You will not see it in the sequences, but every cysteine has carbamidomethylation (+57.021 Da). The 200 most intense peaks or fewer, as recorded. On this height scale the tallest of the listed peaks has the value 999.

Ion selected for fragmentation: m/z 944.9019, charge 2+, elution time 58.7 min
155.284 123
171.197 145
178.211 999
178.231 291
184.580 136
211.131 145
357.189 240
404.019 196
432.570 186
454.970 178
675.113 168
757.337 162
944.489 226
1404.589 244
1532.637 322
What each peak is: {"357.189": "b2", "1532.637": "y11"}
Best match: NK[GG]EFQECVECFER, probability 60%
Precursor neutral mass: 1887.789 Da

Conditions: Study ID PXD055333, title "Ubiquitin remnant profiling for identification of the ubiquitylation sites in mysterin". The sample was prepared from Homo sapiens. Proteins were cut into peptides with trypsin. The measurements used Orbitrap Fusion Lumos as the mass spectrometer and HCD for fragmentation.